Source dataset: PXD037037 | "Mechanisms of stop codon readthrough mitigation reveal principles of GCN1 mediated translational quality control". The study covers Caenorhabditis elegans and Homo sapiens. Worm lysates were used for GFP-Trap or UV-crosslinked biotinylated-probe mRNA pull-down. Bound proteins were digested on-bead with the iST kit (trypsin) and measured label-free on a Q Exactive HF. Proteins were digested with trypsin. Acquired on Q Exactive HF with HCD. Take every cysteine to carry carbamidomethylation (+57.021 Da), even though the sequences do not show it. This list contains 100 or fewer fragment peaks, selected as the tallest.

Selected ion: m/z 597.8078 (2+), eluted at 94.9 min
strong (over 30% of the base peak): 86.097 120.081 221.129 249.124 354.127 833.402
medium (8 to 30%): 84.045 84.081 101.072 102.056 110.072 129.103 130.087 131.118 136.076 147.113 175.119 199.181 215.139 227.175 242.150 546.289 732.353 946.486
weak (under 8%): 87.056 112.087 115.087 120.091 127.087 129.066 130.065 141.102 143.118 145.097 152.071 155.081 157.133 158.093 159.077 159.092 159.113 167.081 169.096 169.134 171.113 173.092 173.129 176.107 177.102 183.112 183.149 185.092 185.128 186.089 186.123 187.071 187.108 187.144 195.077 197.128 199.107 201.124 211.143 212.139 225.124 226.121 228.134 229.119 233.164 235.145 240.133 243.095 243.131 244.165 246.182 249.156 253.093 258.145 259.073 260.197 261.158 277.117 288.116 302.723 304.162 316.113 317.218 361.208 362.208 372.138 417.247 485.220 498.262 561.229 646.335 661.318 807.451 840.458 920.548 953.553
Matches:
1) TFITADELER	0.99
Chemical formula: C52H83N13O19
Precursor mass error: +6.9 ppm
Bonds covered: 8 of 9
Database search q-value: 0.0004
Protein match: Alpha-actinin, sarcomeric (atn-1, Q23158)
Protein positions: 872-881
Taxon: Caenorhabditis elegans
Neutral mass: 1193.601 Da
Interpreted peaks: y_1 = 175.12; y_2 = 304.16; y_3 = 417.25; y_4 = 546.29; y_5 = 661.32; y_6 = 732.35; y_7 = 833.40; y_8 = 946.49; b_2 = 249.12; b_3 = 362.21; y_1-NH3 = 158.09; a_2 = 221.13; internal TA-CO = 145.10; internal TA-H2O = 155.08; internal AD-CO = 159.08; internal TA = 173.09; internal AD = 187.07; internal IT-CO = 187.14; internal IT-H2O = 197.13; internal IT = 215.14; internal FI-CO = 233.16; internal FI = 261.16; internal ADE = 316.11; Imm-E-H2O = 84.05; Imm-L/I = 86.10; Imm-E = 102.06; Imm-R-NH3 = 112.09; Imm-F = 120.08